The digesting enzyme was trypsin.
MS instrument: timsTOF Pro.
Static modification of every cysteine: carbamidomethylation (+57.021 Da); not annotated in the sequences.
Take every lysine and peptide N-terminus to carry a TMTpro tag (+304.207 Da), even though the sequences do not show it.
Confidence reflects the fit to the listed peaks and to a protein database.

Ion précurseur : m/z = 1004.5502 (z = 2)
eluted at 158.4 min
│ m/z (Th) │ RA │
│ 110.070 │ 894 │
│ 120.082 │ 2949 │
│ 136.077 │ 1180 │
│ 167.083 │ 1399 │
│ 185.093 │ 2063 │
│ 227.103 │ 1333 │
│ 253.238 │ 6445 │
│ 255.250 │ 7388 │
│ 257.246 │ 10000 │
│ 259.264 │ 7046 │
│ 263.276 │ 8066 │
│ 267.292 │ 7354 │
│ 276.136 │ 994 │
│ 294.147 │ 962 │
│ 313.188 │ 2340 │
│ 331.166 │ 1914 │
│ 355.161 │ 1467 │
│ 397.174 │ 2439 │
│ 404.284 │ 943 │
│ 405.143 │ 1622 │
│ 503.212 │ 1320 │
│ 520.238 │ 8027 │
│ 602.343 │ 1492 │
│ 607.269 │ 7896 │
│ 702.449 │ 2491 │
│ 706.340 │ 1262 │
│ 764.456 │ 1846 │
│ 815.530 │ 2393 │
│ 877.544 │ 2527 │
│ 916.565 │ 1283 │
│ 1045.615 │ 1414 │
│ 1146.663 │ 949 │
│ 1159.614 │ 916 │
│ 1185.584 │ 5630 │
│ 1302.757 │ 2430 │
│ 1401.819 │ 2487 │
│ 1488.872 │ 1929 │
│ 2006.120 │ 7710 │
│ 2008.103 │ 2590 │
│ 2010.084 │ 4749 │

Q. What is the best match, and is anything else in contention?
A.
1. VLGQLTETGVVSPEQF [0.99]

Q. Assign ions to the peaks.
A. 294.15 y2 | 520.24 y4 | 607.27 y5 | 706.34 y6 | 404.28 b1 | 702.45 b4 | 815.53 b5 | 916.57 b6 | 1045.62 b7 | 1146.66 b8 | 1302.76 b10 | 1401.82 b11 | 1488.87 b12 | 276.14 y2-18 | 503.21 y4-17 | 355.16 internal PEQ | 120.08 immonium F